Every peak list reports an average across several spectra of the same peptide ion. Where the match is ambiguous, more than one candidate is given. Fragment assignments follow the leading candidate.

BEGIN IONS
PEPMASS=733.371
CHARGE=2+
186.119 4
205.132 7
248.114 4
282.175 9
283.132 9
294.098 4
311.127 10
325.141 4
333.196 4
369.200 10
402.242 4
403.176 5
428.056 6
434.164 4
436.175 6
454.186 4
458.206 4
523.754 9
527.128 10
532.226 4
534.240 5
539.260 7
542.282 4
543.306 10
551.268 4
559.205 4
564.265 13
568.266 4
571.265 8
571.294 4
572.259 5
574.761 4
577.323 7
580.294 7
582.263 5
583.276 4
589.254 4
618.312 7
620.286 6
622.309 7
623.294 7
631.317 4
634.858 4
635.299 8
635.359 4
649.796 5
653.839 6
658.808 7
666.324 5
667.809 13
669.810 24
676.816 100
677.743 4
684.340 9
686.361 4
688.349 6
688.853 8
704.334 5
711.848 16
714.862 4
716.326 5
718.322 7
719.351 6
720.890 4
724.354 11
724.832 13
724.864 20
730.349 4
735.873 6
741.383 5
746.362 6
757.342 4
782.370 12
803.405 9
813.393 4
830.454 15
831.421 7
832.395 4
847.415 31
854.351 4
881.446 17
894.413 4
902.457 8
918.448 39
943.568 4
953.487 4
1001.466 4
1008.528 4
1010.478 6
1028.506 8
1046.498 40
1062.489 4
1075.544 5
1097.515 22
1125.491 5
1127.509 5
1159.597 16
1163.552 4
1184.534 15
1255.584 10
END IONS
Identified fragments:
564.265 y5
635.299 y6 +A
782.370 y7 +F
881.446 y8 +V
1010.478 y9 +E
1097.515 y10 +S
1184.534 y11 +S
1255.584 y12 +A
676.816 y13++ +P
282.175 b3 +LPA
369.200 b4 +S
684.340 b7 +SEV
831.421 b8 +F
902.457 b9 +A
1062.489 b10 +C(cam)
1163.552 b11 +T
186.119 y2-H2O
618.312 y6-NH3
667.809 y13-H2O++
666.324 b7-H2O
813.393 b8-H2O
803.405 a8
724.354 precursor-H2O++
724.864 precursor-NH3++
403.176 int. SSEV
571.265 int. PASSEV
572.259 int. PASSEV iso1
Putative peptide: LPASSEVFAC(cam)TVGK
How sure: 0.99
PTMs: carbamidomethylation on C10
Formula: C64H104N16O21S
Explained intensity: 39%
Backbone bonds with an ion: 11 of 13
Order not shown by the fragments: V12-K14

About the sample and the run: Taxon: Zea mays. Fragmented using CID.